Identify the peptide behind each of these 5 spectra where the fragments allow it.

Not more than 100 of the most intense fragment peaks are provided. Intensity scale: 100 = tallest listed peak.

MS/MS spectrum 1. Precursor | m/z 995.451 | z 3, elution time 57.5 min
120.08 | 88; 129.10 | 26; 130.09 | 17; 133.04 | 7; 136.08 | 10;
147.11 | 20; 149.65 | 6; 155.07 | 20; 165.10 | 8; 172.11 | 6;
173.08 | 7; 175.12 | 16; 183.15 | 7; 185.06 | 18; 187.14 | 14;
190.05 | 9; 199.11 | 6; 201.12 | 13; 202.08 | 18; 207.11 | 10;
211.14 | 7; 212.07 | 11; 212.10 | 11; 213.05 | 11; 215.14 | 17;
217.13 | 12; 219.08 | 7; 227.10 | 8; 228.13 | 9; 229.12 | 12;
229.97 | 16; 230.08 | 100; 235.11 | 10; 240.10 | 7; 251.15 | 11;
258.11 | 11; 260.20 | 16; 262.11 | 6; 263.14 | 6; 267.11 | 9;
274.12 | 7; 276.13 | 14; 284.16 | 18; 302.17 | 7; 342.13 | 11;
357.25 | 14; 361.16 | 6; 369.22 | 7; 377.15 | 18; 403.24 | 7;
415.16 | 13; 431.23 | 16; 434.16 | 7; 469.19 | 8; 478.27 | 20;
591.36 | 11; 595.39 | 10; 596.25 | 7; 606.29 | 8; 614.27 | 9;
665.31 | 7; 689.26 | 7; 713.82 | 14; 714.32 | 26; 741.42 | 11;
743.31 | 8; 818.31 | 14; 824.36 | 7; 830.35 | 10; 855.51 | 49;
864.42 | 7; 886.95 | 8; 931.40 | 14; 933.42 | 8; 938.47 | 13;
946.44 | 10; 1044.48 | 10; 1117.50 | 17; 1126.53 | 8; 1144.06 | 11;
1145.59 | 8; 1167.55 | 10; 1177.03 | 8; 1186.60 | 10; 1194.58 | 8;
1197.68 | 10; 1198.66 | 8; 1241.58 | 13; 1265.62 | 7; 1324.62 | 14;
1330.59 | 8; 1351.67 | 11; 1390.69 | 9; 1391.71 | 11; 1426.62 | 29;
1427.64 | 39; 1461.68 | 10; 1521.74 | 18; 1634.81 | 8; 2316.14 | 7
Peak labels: 147.11: y1, 260.20: y2, 478.27: y4, 591.36: y5, 1186.60: y10, 1390.69: y12, 1521.74: y13, 1634.81: y14, 230.08: b2, 377.15: b3, 129.10: y1-H2O, 130.09: y1-NH3, 1167.55: y20-NH3^2, 1426.62: y24-NH3^2, 212.07: b2-H2O, 213.05: b2-NH3, 202.08: a2, 469.19: int(EAMH), 120.08: immonium F
Plausible peptides:
- DNFQETM(ox)EAMHIMGFSHEEILSMLK (55%)
- DNFQETMEAM(ox)HIMGFSHEEILSMLK (35%)
The fragments leave the site open.
Protein: Myosin-10 (MYH10, P35580)

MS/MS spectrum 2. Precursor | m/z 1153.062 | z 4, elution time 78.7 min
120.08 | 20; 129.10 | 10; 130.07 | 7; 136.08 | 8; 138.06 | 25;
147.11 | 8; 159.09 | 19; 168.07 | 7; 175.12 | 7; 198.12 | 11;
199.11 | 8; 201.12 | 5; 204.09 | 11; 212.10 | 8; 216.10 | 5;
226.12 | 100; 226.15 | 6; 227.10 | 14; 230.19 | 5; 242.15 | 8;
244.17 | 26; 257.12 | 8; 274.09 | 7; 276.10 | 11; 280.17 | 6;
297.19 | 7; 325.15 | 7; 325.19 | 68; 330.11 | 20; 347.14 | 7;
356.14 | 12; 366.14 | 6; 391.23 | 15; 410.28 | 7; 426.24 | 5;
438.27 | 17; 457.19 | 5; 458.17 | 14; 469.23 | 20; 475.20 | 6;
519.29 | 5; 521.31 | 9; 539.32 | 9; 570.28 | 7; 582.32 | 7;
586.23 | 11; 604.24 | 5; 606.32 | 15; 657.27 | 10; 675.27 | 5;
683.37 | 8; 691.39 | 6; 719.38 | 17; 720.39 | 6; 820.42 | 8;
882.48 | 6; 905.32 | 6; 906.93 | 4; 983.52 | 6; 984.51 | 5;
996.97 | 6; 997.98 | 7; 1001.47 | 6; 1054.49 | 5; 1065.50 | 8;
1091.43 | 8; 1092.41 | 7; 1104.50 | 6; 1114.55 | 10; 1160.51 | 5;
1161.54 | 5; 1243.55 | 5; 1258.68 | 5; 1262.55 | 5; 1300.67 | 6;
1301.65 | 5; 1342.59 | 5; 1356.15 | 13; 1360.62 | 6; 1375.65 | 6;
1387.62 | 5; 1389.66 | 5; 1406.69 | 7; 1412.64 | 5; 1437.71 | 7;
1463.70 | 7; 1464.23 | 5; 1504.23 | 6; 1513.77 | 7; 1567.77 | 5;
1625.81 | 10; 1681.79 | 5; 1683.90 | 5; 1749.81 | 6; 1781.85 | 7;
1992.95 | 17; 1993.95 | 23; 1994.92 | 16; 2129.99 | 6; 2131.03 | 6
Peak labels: 147.11: y1, 244.17: y2, 391.23: y3, 519.29: y4, 606.32: y5, 882.48: y7, 983.52: y8, 1114.55: y9, 1300.67: y11, 1437.71: y12, 719.38: y12^2, 1681.79: y14, 1992.95: y17, 996.97: y17^2, 2129.99: y18, 1065.50: y18^2, 1356.15: y23^2, 1406.69: y24^2, 604.24: b5, 675.27: b6, 905.32: b8, 1091.43: b9, 129.10: y1-H2O, 226.15: y2-H2O, 1504.23: y26-NH3^2, 1567.77: y27-H2O^2, 330.11: b3-H2O, 458.17: b4-H2O, 586.23: b5-H2O, 657.27: b6-H2O, 1342.59: b12-H2O, 1993.95: b35-NH3^2, 325.19: int(VPQ), 347.14: int(AM(ox)Q), 356.14: int(PEE), 438.27: int(PQVI), 457.19: int(TPEE), 469.23: int(PEEI), 539.32: int(PQVIT), 120.08: immonium F, 136.08: immonium Y, 159.09: immonium W
Plausible peptides:
- EAM(ox)QQADDWLGVPQVITPEEIIHPDVDEHSVMTYLSQFPK (90%)
Mods: oxidation on M3
Molecular formula: C205H310N50O67S2
Protein: Filamin-B (FLNB, O75369)

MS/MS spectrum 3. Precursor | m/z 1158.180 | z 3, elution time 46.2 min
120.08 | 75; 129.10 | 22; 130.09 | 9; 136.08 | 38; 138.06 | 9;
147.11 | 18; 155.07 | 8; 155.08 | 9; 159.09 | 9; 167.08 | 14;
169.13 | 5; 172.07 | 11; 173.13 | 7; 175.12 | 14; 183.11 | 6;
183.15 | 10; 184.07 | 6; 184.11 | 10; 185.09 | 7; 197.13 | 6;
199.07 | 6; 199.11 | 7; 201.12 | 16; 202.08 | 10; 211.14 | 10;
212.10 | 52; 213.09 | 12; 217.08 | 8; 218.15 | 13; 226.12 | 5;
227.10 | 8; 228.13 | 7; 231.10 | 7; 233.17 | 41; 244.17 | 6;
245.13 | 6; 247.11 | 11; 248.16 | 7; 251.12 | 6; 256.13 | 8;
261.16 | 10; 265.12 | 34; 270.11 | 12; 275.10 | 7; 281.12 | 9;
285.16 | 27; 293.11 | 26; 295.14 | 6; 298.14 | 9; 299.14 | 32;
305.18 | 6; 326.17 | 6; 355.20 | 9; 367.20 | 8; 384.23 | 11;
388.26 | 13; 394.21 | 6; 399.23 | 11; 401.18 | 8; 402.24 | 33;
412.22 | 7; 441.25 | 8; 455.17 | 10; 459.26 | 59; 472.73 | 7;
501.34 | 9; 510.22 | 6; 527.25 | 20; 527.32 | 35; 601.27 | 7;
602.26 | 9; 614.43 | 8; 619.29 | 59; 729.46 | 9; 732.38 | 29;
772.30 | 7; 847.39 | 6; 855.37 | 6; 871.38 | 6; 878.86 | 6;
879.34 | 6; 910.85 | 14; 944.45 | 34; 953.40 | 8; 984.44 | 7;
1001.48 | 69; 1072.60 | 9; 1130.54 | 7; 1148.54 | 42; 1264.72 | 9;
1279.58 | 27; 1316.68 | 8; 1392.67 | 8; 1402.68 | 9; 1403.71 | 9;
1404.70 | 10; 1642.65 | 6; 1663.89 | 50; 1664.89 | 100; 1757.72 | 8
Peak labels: 147.11: y1, 248.16: y2, 305.18: y3, 402.24: y4, 459.26: y5, 619.29: y6, 732.38: y7, 847.39: y8, 944.45: y9, 472.73: y9^2, 1001.48: y10, 1148.54: y11, 1279.58: y12, 1392.67: y13, 261.16: b2, 129.10: y1-H2O, 130.09: y1-NH3, 384.23: y4-H2O, 441.25: y5-H2O, 601.27: y6-H2O, 602.26: y6-NH3, 984.44: y10-NH3, 1130.54: y11-H2O, 233.17: a2, 212.10: int(GPG), 256.13: int(PGT), 270.11: int(GPD), 281.12: int(PNS-H2O), 299.14: int(PNS), 326.17: int(PDI), 412.22: int(PNSL), 527.25: int(PNSLD), 120.08: immonium F, 136.08: immonium Y
Plausible peptides:
- LFPNSLDQTDM(ox)HGDSEYNIMFGPDIC(cam)GPGTK (90%)
Mods: oxidation on M11 and carbamidomethylation on C26
Molecular formula: C149H222N38O52S3
Protein: Calreticulin (CALR, P27797)

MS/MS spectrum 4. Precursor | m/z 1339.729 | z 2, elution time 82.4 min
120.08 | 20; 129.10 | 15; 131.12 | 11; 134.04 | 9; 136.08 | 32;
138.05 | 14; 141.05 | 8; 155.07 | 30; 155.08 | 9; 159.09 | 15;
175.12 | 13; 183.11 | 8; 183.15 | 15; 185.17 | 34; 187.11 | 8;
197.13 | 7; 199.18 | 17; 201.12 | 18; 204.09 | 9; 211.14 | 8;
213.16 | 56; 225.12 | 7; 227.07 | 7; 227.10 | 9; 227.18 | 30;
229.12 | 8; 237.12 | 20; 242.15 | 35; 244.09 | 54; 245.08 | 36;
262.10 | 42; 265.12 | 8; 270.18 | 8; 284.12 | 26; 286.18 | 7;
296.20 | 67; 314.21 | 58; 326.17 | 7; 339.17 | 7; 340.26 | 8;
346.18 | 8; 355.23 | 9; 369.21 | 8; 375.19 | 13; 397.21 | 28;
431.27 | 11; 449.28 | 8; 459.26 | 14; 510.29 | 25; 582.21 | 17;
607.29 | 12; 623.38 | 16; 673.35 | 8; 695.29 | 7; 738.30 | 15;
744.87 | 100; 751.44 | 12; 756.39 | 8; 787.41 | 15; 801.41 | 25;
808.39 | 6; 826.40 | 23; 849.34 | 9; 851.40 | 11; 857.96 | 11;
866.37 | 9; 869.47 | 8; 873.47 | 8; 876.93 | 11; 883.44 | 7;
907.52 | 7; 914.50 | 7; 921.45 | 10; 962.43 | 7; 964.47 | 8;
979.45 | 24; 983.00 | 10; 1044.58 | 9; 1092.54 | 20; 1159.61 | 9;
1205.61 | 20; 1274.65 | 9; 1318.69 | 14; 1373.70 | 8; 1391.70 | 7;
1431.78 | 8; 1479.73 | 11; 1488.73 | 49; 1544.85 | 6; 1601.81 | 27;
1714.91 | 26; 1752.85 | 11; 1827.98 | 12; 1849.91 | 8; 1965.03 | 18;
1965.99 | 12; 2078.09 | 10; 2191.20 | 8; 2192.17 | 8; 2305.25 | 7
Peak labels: 134.04: y1, 262.10: y2, 375.19: y3, 213.16: b2, 314.21: b3, 873.47: b8, 983.00: b18^2, 2078.09: b19, 244.09: y2-H2O, 245.08: y2-NH3, 296.20: b3-H2O, 459.26: b4-H2O, 185.17: a2, 284.12: int(PGE), 340.26: int(LLL), 355.23: int(LLQ), 397.21: int(PGEL), 510.29: int(PGELL), 623.38: int(PGELLL), 136.08: immonium Y
Plausible peptides:
- IVTYPGELLLQGVHDDVDIILLQD (90%)
Mods: none
Molecular formula: C122H196N28O39
Protein: Costars family protein ABRACL (ABRACL, Q9P1F3)

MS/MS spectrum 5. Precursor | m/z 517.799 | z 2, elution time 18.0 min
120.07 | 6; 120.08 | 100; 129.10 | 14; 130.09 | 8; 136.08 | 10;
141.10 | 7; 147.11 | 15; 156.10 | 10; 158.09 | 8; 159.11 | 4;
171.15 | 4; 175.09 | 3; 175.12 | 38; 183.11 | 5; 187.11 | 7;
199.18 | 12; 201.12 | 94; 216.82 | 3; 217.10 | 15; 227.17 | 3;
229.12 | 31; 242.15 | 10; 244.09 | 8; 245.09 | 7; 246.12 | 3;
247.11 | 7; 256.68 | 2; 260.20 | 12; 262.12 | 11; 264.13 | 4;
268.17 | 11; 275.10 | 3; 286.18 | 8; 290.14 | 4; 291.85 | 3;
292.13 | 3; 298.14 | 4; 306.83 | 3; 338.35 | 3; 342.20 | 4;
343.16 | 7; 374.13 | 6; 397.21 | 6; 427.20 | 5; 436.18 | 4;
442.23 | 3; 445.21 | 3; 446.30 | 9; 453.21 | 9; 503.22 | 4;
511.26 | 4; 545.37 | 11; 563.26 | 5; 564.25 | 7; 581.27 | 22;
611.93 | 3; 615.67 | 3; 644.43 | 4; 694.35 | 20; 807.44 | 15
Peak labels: 147.11: y1, 260.20: y2, 446.30: y4, 545.37: y5, 644.43: y6, 262.12: b2, 129.10: y1-H2O, 130.09: y1-NH3, 245.09: b2-NH3, 374.13: b3-NH3, 268.17: int(VVS-H2O), 286.18: int(VVS), 343.16: int(NEV), 442.23: int(NEVV), 120.08: immonium F
Plausible peptides:
- FNEVVSVLK (90%)
Mods: none
Molecular formula: C48H79N11O14
Protein: Unconventional myosin-VI (MYO6, Q9UM54)

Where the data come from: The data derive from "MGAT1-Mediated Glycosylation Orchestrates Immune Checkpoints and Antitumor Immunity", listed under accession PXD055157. Species: Homo sapiens. The study examines how the glycosyltransferase MGAT1 controls CD73 glycosylation, dimerization and membrane translocation, driving immune evasion in triple-negative breast cancer. For the proteomics, Flag-tagged MGAT1 and its binding partners were immunopurified from MDA-MB-468 cells, with wild-type cells as the control, and identified by LC-MS/MS. The protease here was trypsin. Fragment spectra were generated by HCD and measured on Q Exactive Plus.